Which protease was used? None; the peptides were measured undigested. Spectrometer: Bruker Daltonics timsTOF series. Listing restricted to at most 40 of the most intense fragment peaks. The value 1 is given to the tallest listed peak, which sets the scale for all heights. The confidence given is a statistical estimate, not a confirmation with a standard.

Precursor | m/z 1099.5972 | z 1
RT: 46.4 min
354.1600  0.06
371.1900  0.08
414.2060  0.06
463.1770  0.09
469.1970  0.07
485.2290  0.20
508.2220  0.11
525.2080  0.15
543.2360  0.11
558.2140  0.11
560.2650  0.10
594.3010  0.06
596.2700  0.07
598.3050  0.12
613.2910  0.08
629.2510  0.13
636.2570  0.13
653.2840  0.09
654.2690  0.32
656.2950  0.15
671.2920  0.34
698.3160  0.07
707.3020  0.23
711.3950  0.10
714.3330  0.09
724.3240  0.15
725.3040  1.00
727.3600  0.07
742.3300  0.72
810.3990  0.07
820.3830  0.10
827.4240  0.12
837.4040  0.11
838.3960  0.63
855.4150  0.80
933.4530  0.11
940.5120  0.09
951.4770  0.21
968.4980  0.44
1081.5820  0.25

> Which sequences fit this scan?
1. QEIDGQALLL (firm)

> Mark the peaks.
371.1900 is b3 | 543.2360 is b5 | 653.2840 is b6-H2O | 654.2690 is b6-NH3 | 671.2920 is b6 | 711.3950 is y7-H2O | 714.3330 is a7 | 724.3240 is b7-H2O | 725.3040 is b7-NH3 | 742.3300 is b7 | 827.4240 is a8 | 837.4040 is b8-H2O | 855.4150 is b8 | 940.5120 is a9 | 951.4770 is b9-NH3 | 968.4980 is b9 | 1081.5820 is p-H2O